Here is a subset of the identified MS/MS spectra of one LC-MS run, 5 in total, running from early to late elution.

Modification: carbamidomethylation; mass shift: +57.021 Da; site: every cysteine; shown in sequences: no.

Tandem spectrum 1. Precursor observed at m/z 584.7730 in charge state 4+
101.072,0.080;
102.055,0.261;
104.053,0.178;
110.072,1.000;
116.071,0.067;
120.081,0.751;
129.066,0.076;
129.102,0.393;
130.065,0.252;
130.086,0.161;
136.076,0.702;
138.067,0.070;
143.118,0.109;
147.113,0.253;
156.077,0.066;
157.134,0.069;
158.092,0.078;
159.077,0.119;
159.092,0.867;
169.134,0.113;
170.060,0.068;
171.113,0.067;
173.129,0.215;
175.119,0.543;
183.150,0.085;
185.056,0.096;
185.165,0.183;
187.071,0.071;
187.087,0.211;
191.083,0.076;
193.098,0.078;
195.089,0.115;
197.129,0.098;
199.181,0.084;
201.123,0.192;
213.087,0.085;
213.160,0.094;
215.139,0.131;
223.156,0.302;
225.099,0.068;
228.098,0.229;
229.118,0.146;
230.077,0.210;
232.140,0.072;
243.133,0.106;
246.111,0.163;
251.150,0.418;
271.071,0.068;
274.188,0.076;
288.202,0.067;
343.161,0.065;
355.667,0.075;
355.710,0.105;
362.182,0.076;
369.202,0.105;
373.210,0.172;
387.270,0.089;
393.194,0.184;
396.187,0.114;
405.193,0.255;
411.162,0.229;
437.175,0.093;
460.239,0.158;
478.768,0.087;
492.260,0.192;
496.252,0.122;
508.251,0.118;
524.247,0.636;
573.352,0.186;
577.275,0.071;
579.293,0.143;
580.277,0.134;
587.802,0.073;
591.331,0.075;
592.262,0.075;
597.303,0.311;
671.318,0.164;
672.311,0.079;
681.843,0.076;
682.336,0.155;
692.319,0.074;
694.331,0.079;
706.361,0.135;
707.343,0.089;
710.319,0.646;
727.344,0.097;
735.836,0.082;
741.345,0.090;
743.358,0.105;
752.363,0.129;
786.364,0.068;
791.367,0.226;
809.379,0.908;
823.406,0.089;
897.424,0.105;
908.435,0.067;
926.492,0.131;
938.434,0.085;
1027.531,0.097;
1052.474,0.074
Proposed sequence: HGTDLWIDNMSSAVPN(+0.98)HSPEK
Certainty: very high
Ions assigned: 102.055 [imm E] | 104.053 [imm M] | 110.072 [imm H] | 129.102 [y1-H2O] | 130.086 [y1-NH3] | 147.113 [y1] | 159.092 [imm W] | 195.089 [b2] | 228.098 [int SSA-H2O] | 246.111 [int SSA] | 343.161 [int IDN] | 355.667 [b6 2+] | 373.210 [y3] | 396.187 [y7-H2O 2+] | 405.193 [y7 2+] | 411.162 [b4] | 437.175 [int PN(+0.98)HS] | 460.239 [y4] | 496.252 [a5] | 524.247 [b5] | 577.275 [y11 2+] | 579.293 [y5-H2O] | 580.277 [precursor-H2O 4+] | 592.262 [b10 2+] | 597.303 [y5] | 692.319 [b6-H2O] | 710.319 [b6] | 791.367 [y7-H2O] | 809.379 [y7] | 823.406 [b7] | 908.435 [y8] | 938.434 [b8] | 1052.474 [b9]

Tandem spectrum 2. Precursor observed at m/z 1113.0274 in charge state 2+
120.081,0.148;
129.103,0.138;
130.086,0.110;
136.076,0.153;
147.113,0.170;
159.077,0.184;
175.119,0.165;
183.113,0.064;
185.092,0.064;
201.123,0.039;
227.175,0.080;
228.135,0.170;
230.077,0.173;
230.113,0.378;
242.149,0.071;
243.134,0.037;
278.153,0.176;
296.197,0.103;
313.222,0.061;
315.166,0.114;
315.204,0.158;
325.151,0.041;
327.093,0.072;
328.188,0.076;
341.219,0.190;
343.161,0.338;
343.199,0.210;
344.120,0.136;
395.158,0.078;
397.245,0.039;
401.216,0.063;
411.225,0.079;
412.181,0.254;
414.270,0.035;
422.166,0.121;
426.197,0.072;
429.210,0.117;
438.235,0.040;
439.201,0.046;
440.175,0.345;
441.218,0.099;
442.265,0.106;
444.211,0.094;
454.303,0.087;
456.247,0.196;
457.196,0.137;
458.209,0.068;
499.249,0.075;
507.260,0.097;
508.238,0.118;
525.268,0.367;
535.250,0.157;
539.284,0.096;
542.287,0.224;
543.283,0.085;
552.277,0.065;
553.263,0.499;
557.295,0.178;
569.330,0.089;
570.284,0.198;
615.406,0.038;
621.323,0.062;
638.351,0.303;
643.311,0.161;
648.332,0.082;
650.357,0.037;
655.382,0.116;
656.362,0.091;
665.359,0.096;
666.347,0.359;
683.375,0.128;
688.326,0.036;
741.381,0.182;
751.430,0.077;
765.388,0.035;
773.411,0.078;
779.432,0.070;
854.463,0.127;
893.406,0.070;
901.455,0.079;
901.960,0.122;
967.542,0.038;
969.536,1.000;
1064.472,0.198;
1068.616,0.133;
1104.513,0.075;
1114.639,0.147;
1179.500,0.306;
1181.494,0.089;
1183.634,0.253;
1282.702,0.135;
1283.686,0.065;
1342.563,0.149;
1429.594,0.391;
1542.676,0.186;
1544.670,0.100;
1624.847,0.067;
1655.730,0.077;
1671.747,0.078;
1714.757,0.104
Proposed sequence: LNDGGLLLSYN(+0.98)GNSYTTYMK
Certainty: very high
Ions assigned: 129.103 [y1-H2O] | 130.086 [y1-NH3] | 136.076 [imm Y] | 147.113 [y1] | 228.135 [b2] | 230.077 [int DGG] | 278.153 [y2] | 315.166 [a3] | 325.151 [b3-H2O] | 341.219 [int GGLL] | 343.161 [b3] | 344.120 [int NDGG] | 422.166 [int GNSY] | 440.175 [b5-NH3] | 441.218 [y3] | 552.277 [b6-H2O] | 553.263 [b6-NH3] | 570.284 [b6] | 643.311 [y5] | 665.359 [b7-H2O] | 666.347 [b7-NH3] | 683.375 [b7] | 779.432 [b8-NH3] | 893.406 [y7] | 1064.472 [y9] | 1104.513 [precursor-NH3 2+] | 1179.500 [y10] | 1342.563 [y11] | 1429.594 [y12] | 1542.676 [y13]

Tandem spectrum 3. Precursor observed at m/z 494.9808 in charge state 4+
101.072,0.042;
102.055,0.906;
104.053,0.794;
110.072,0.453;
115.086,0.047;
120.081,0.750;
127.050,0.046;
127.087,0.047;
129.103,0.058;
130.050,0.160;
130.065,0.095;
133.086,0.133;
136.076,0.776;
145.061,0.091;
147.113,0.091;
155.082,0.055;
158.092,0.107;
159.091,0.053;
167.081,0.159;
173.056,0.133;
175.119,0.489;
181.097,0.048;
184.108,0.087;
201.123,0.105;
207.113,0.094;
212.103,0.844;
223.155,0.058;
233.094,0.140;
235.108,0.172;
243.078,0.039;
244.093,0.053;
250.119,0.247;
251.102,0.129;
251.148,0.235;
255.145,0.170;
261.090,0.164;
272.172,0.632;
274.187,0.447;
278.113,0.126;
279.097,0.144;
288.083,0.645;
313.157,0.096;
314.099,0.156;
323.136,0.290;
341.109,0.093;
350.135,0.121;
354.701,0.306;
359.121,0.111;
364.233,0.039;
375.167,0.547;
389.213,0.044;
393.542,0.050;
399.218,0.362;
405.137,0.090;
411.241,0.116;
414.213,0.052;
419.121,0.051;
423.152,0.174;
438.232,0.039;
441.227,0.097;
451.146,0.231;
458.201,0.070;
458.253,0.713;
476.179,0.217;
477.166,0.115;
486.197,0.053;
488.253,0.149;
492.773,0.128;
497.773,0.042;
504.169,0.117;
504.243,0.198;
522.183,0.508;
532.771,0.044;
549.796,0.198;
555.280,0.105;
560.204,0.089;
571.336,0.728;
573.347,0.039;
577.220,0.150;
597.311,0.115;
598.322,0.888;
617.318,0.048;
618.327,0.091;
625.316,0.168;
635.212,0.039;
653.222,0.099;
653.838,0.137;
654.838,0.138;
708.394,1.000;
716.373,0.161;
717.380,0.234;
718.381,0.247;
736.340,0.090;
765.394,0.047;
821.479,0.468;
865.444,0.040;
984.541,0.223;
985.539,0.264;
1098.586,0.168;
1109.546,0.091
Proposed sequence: N(+0.98)GDYAMEPNYLHIWPR
Certainty: very high
Ions assigned: 102.055 [imm E] | 104.053 [imm M] | 110.072 [imm H] | 136.076 [imm Y] | 145.061 [a2] | 158.092 [y1-NH3] | 159.091 [imm W] | 173.056 [b2] | 175.119 [y1] | 184.108 [int PN-CO] | 207.113 [int YA-CO] | 212.103 [int PN] | 223.155 [int LH-CO] | 233.094 [int ME-CO] | 235.108 [int YA] | 243.078 [int ME-H2O] | 250.119 [int NY-CO] | 251.102 [int DY-CO] | 251.148 [int LH] | 255.145 [y2-NH3] | 261.090 [int ME] | 272.172 [y2] | 278.113 [int NY] | 279.097 [int DY] | 288.083 [b3] | 350.135 [int DYA] | 354.701 [y5 2+] | 364.233 [int LHI] | 375.167 [int PNY] | 399.218 [y9 3+] | 411.241 [y6 2+] | 414.213 [int YLH] | 423.152 [a4] | 441.227 [y3-NH3] | 451.146 [b4] | 458.253 [y3] | 488.253 [int PNYL] | 492.773 [y7 2+] | 504.169 [b5-H2O] | 522.183 [b5] | 549.796 [y8 2+] | 571.336 [y4] | 598.322 [y9 2+] | 635.212 [b6-H2O] | 653.222 [b6] | 653.838 [y10-H2O 2+] | 708.394 [y5] | 821.479 [y6] | 984.541 [y7] | 985.539 [y7 iso1] | 1098.586 [y8]

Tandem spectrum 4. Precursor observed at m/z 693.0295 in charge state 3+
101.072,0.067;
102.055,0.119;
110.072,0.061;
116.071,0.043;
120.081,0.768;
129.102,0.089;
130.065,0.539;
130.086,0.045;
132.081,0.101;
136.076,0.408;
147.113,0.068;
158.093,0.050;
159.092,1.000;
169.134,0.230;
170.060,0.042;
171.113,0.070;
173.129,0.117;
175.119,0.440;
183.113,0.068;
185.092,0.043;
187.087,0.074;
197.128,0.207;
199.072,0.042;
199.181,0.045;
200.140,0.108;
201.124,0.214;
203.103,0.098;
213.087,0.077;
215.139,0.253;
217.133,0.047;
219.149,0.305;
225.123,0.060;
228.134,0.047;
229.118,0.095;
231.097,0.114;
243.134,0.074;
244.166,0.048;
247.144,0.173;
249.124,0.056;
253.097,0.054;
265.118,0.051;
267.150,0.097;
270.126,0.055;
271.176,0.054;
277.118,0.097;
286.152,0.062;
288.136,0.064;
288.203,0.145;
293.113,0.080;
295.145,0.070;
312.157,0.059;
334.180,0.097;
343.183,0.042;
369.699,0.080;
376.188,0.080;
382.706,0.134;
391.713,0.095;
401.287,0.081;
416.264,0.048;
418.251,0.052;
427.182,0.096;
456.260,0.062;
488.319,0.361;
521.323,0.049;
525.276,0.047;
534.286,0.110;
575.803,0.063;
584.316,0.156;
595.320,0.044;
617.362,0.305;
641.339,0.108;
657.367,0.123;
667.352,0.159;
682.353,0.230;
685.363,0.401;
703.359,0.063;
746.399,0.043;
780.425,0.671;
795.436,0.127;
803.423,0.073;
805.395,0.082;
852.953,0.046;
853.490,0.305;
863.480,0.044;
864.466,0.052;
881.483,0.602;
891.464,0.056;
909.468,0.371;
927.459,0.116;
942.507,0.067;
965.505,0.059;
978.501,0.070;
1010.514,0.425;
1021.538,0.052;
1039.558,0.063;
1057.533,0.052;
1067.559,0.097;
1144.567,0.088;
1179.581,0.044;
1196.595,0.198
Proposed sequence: ERGLQTPVWTEYESILR
Certainty: very high
Ions assigned: 101.072 [imm Q] | 102.055 [a1] | 136.076 [imm Y] | 158.093 [y1-NH3] | 159.092 [imm W] | 169.134 [int PV-CO] | 171.113 [int GL] | 173.129 [int SI-CO] | 175.119 [y1] | 183.113 [int SI-H2O] | 197.128 [int PV] | 201.124 [int SI] | 203.103 [int TE-CO] | 213.087 [int TE-H2O] | 231.097 [int TE] | 265.118 [int EY-CO] | 270.126 [int WT-H2O] | 271.176 [y2-NH3] | 286.152 [b2] | 288.136 [int WT] | 288.203 [y2] | 293.113 [int EY] | 334.180 [b6-H2O 2+] | 343.183 [b6 2+] | 382.706 [b7-H2O 2+] | 391.713 [b7 2+] | 401.287 [y3] | 456.260 [b4] | 488.319 [y4] | 525.276 [b9-H2O 2+] | 534.286 [b9 2+] | 575.803 [b10-H2O 2+] | 584.316 [b5] | 617.362 [y5] | 657.367 [a6] | 667.352 [b6-H2O] | 685.363 [b6] | 780.425 [y6] | 853.490 [a8] | 863.480 [b8-H2O] | 864.466 [b8-NH3] | 881.483 [b8] | 891.464 [y7-H2O] | 909.468 [y7] | 965.505 [y16-H2O 2+] | 1010.514 [y8] | 1067.559 [b9] | 1196.595 [y9]

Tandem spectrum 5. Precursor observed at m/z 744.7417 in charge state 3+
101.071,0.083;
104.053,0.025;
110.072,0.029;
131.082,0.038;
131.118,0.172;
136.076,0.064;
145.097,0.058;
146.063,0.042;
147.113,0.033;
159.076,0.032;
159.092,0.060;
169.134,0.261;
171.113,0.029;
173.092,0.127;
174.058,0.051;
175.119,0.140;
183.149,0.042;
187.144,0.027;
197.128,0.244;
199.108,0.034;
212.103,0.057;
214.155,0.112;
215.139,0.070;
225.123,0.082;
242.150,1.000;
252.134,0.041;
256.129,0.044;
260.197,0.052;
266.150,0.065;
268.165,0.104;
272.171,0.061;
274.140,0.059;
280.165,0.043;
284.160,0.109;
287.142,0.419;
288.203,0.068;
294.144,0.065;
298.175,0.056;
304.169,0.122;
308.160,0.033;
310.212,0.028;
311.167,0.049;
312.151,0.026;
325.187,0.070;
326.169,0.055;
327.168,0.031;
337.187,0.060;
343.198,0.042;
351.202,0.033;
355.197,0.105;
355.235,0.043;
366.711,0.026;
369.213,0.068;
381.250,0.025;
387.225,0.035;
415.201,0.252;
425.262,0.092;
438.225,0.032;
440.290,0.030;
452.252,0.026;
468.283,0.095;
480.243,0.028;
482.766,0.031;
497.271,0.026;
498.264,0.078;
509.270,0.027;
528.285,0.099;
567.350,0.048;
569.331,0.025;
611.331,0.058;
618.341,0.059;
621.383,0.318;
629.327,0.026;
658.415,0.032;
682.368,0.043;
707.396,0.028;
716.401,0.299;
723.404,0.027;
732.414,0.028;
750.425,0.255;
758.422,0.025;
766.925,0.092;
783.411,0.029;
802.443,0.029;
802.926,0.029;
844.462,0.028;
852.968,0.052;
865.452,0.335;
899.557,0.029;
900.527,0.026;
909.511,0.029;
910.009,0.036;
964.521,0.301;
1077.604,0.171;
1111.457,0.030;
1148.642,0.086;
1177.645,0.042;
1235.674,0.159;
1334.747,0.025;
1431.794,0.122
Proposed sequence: (+42.01)-MIQLTATPVSALVDEPVHIR
Certainty: very high
Ions assigned: 101.071 [imm Q] | 104.053 [imm M] | 110.072 [imm H] | 131.082 [int SA-CO] | 145.097 [int TA-CO] | 146.063 [a1] | 159.076 [int SA] | 169.134 [int PV-CO] | 171.113 [int TP-CO] | 173.092 [int TA] | 174.058 [b1] | 175.119 [y1] | 187.144 [int LT-CO] | 197.128 [int PV] | 199.108 [int TP] | 214.155 [int IQ-CO] | 215.139 [int LT] | 242.150 [int IQ] | 256.129 [int TAT-H2O] | 266.150 [int PVS-H2O] | 274.140 [int TAT] | 280.165 [int TPV-H2O] | 284.160 [int PVS] | 287.142 [b2] | 288.203 [y2] | 298.175 [int TPV] | 308.160 [int EPV-H2O] | 325.187 [int QLT-H2O] | 326.169 [int EPV] | 343.198 [int QLT] | 355.197 [int PVSA] | 355.235 [int IQL] | 366.711 [y6-H2O 2+] | 369.213 [int ATPV] | 387.225 [int LTAT] | 415.201 [b3] | 425.262 [y3] | 468.283 [int PVSAL] | 482.766 [y8 2+] | 528.285 [b4] | 567.350 [int PVSALV] | 618.341 [y11 2+] | 621.383 [y5] | 629.327 [b5] | 707.396 [y13-H2O 2+] | 716.401 [y13 2+] | 732.414 [y6-H2O] | 750.425 [y6] | 766.925 [y14 2+] | 783.411 [b7-H2O] | 802.443 [y15 2+] | 844.462 [y16-NH3 2+] | 852.968 [y16 2+] | 865.452 [y7] | 909.511 [y17 2+] | 910.009 [y17 2+ iso1] | 964.521 [y8] | 1077.604 [y9] | 1148.642 [y10] | 1235.674 [y11] | 1334.747 [y12] | 1431.794 [y13]

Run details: The sample is from Homo sapiens. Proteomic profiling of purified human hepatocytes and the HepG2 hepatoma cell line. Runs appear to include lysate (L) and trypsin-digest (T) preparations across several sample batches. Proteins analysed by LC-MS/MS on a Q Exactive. Recorded for this sample: method: Q Exactive, LC-MS/MS. Cleavage enzyme: trypsin. Fragmentation technique: HCD.